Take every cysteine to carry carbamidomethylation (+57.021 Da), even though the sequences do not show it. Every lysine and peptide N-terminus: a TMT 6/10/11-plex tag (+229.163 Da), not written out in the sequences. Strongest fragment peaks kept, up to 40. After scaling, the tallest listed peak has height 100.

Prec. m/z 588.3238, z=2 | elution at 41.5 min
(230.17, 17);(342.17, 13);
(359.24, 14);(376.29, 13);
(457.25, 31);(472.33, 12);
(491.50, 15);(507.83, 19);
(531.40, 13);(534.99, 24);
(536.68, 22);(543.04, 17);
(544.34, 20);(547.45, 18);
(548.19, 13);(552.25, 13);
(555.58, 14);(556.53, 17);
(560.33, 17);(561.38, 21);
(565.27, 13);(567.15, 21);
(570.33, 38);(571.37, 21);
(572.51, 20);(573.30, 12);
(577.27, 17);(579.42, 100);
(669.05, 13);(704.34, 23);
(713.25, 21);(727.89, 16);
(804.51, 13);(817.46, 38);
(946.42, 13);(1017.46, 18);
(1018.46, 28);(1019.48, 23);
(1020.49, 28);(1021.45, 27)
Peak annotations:
359.24,y3
472.33,y4
544.34,b3
704.34,b4
817.46,b5
342.17,y3-NH3
579.42,precursor-H2O++
Best candidate: SVQCLPSR, good, 90%
Modified residues: only the fixed ones; Calculated monoisotopic mass: 1174.6331 Da; Share of listed intensity explained: 26%; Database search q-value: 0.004; Protein match: Sushi repeat-containing protein SRPX2 (Srpx2, Q8R054); Protein's organism: Mus musculus; Observed mass: 1174.633 Da

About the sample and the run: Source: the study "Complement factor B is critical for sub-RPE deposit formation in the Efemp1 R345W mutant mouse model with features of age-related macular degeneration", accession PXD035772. The sample under study is from Mus musculus. Protease for the digest: trypsin. Instrument and fragmentation method: Orbitrap Fusion Lumos, CID. Fragment m/z values are accurate only to about 0.5.